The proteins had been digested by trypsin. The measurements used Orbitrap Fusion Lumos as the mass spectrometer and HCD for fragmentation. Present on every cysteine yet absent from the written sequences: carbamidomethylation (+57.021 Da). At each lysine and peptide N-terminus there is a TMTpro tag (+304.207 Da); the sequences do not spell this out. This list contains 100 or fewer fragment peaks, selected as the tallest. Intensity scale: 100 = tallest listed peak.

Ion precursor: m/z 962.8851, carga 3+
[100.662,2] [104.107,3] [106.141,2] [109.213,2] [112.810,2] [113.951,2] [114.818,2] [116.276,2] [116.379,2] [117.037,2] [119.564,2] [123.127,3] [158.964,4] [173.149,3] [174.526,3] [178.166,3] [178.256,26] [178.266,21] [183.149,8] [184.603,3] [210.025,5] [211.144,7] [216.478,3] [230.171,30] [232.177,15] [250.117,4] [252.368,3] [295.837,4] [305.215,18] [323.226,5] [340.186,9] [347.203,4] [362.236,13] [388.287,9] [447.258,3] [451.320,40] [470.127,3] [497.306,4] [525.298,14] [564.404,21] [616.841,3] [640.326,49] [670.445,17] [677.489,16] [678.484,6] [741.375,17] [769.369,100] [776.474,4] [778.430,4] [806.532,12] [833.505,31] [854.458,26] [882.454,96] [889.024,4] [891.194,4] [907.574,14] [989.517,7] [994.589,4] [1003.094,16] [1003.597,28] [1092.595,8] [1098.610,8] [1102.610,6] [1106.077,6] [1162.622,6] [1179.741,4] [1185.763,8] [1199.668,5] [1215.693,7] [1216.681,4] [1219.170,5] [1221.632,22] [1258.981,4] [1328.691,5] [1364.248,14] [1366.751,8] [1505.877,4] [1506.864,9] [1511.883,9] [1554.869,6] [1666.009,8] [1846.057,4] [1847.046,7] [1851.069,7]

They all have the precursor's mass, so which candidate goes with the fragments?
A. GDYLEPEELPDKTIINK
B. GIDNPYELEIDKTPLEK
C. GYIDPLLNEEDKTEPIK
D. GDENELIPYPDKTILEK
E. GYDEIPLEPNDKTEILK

E - GYDEIPLEPNDKTEILK. The number of matched b and y ions is 5 for A, 3 for B, 4 for C, 6 for D and 16 for E.

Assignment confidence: confident, 99%
Annotated peaks: 183.149 is IP-28 internal, 211.144 is IP internal, 305.215 is tag ion, 340.186 is EIP internal, 362.236 is b(1), 451.320 is y(1), 497.306 is a(2), 525.298 is b(2), 564.404 is y(2), 640.326 is b(3), 670.445 is y(6)^2, 677.489 is y(3), 741.375 is a(4), 769.369 is b(4), 778.430 is DKTE internal, 806.532 is y(4), 833.505 is y(9)^2, 854.458 is a(5), 882.454 is b(5), 889.024 is y(10)-18^2, 907.574 is y(5), 989.517 is PNDKTE internal, 994.589 is y(12)-17^2, 1003.094 is y(12)^2, 1003.597 is y(12)^2 13C, 1092.595 is b(7), 1221.632 is b(8), 1666.009 is y(9)